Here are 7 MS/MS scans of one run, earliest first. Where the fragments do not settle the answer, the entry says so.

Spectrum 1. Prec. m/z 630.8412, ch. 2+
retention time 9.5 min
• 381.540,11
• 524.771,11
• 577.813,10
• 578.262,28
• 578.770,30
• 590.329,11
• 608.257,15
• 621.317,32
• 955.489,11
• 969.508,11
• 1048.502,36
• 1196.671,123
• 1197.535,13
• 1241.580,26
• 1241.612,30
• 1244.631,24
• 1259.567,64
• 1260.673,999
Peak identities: precursor 1260.673; y(8)-CH4SO 955.489
Proposed peptides:
* KLQEM(ox)AQIQR, probability 0.60
* none of these, probability 0.40

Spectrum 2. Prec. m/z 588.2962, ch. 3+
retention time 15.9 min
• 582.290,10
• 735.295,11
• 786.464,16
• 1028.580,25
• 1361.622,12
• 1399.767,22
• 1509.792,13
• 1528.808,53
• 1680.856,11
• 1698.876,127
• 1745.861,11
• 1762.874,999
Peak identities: precursor 1762.874; y(12) 1528.808; y(8) 1028.580; y(11) 1399.767; y(6) 786.464; b(11) 1361.622; b(6) 735.295; precursor-H2O^3 582.290
Proposed peptides:
* SM(ox)EQKDIELRDVQR, probability 0.90

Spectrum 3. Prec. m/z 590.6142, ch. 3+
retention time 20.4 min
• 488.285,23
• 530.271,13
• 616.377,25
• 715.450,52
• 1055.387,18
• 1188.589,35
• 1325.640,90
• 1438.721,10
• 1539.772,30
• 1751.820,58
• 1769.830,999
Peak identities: precursor 1769.830; y(11) 1325.640; y(6) 715.450; y(10) 1188.589; y(13) 1539.772; y(5) 616.377; y(4) 488.285; b(9) 1055.387; y(9)^2 530.271; y(12) 1438.721
Proposed peptides:
* DDTIHENDDVKEAIR, probability 0.99

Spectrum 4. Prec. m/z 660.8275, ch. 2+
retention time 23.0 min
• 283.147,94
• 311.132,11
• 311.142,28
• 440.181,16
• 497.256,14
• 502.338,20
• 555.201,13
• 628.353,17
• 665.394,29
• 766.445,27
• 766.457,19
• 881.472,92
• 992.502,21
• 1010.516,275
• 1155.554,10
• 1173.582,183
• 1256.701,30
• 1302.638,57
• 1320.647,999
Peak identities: precursor 1320.647; y(8) 1010.516; y(9) 1173.582; a(2) 283.147; y(7) 881.472; y(5) 665.394; b(2) 311.142; y(6) 766.445; y(8)-H2O 992.502; y(4) 502.338; b(3) 440.181; y(8)-NH3^2 497.256; b(4) 555.201; y(9)-H2O 1155.554
Proposed peptides:
* FYEDTYNKLK, probability 0.99

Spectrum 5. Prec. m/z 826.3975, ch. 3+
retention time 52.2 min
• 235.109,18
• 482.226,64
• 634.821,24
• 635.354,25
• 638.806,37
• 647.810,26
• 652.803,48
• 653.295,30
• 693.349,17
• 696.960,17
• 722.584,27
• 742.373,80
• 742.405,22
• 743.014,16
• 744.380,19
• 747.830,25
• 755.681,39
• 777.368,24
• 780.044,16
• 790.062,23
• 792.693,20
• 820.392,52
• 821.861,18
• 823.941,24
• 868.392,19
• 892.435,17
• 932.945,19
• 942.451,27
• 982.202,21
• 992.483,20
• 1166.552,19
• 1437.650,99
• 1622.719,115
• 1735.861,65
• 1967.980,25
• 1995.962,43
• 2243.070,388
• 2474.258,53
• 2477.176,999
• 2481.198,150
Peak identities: precursor 2477.176; y(21) 2243.070; b(16) 1622.719; b(14) 1437.650; y(6) 742.373; y(4) 482.226; precursor-H2O^3 820.392; b(13)-H2O^2 652.803; b(19) 1995.962; b(13)-NH3^2 653.295; b(15)^2 747.830; y(22)^3 777.368; b(17)^2 868.392; b(18)-H2O^2 932.945; b(2) 235.109
Proposed peptides:
* FSPDGNRFATASADGQIFIYDGK, probability 0.90

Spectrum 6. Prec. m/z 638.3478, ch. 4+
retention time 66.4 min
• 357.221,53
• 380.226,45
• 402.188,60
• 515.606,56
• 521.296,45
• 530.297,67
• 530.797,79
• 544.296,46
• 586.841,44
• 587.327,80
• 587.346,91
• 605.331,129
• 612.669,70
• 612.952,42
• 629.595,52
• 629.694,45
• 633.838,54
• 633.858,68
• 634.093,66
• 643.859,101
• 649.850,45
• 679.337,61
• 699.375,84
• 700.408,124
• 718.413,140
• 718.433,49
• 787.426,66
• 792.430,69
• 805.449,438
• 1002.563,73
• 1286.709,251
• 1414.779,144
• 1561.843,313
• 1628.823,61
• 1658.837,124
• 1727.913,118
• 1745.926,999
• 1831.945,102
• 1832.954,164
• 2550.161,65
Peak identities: y(15) 1745.926; b(7) 805.449; y(13) 1561.843; y(11) 1286.709; y(16) 1832.954; y(12) 1414.779; b(6) 718.413; b(5) 605.331; b(6)-H2O 700.408; y(15)-H2O 1727.913; y(11)^2 643.859; y(12)-NH3^2 699.375; b(5)-H2O 587.327; y(9)^2 isotope 530.797; y(8) 1002.563; y(6) 792.430; y(9)^2 530.297; precursor-NH3^4 634.093; b(7)-H2O 787.426; y(5) 679.337; b(15)-NH3 1628.823; precursor-H2O^4 633.838; y(9)-H2O^2 521.296; y(10)^2 586.841
Proposed peptides:
* KLDFTLSPSFQNLGPLIEQM(ox)KK, probability 0.99

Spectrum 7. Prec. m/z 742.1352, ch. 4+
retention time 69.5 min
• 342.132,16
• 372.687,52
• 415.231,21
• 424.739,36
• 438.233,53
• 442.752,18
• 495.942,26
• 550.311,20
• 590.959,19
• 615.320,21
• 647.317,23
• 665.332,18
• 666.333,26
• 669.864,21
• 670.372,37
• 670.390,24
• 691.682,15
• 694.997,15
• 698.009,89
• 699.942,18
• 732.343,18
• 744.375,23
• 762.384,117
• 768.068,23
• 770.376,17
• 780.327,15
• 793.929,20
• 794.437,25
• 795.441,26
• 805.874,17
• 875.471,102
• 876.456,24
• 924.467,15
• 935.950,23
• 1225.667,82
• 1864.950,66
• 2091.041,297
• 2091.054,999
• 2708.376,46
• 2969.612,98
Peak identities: y(17) 2091.054; b(6) 762.384; b(7) 875.471; y(10) 1225.667; y(15) 1864.950; b(7)^2 438.233; b(6)-H2O^2 372.687; y(22) 2708.376; y(12)^3 495.942; y(13)^2 isotope 794.437; b(6)-H2O 744.375; b(5)-H2O 647.317; y(13)^2 793.929; y(7)^2 442.752; b(5) 665.332; b(12)-NH3^2 732.343; b(13)-NH3^2 805.874; PED internal 342.132; y(15)-NH3^2 924.467
Proposed peptides:
* EKPYFPIPEDYTFIQNVPLEDRVR, probability 0.90

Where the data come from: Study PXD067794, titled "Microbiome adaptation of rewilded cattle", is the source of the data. Species sampled: Bos taurus. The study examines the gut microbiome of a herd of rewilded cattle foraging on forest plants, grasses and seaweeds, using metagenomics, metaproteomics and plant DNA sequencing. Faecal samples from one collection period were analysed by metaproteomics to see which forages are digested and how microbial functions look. Conditions of this sample: material: feces; setting: rewilded free-ranging herd, forest and coastal foraging; extract: microbial cell protein, in-gel tryptic digest. Protein cleavage by trypsin. Acquired on timsTOF Pro.